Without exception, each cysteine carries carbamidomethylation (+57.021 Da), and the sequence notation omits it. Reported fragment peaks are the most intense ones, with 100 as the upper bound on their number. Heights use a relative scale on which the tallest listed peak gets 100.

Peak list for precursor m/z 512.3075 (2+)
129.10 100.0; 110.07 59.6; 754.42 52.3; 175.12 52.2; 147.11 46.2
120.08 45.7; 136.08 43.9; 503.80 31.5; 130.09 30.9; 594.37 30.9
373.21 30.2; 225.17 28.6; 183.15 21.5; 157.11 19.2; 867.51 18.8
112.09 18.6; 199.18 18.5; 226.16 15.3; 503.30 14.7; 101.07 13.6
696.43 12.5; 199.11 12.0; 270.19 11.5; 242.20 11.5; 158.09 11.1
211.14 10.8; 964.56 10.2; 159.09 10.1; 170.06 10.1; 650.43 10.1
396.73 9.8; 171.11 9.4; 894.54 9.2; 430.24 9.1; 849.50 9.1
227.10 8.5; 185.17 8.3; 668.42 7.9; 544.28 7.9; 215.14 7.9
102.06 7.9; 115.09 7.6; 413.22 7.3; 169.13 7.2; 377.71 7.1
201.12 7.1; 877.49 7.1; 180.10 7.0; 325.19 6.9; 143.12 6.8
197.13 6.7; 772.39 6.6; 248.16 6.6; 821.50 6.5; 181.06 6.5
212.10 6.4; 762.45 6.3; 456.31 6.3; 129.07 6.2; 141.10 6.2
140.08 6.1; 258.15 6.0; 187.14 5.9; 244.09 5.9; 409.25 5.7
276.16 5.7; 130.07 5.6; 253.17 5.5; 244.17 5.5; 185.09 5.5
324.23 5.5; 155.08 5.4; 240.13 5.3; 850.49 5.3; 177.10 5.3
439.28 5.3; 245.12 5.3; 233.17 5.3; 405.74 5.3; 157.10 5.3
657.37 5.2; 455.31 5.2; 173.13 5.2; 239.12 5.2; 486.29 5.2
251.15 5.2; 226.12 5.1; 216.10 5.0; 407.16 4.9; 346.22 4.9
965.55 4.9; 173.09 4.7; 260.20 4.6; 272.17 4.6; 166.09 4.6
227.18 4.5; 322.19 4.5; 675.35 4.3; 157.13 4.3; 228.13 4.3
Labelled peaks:
mz,ion
175.12,y1
430.24,y4
544.28,y5
657.37,y6
754.42,y7
377.71,y7^2+
867.51,y8
270.19,b2
594.37,b5
346.22,b6^2+
849.50,b8
157.11,y1-H2O
158.09,y1-NH3
245.12,y2-NH3
413.22,y4-NH3
850.49,y8-NH3
253.17,b2-NH3
242.20,a2
821.50,a8
503.30,precursor-H2O^2+
503.80,precursor-NH3^2+
324.23,int(IPI)
325.19,int(PIN)
112.09,Imm-R-NH3
Candidates, best first:
#1 RIPINPASR, probability 0.99
Calculated mass: 1022.5985 Da | Error: +1.9 ppm | Backbone bonds with an ion: 7 of 8 | Observed mass: 1022.600 Da

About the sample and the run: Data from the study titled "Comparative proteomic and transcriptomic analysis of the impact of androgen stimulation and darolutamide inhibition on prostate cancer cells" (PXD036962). Organism of origin: Homo sapiens. Conditions of this sample: strain: VCaP; material: prostate cancer cell line. Proteins were cut into peptides with trypsin. Instrument and fragmentation method: Q Exactive Plus, HCD.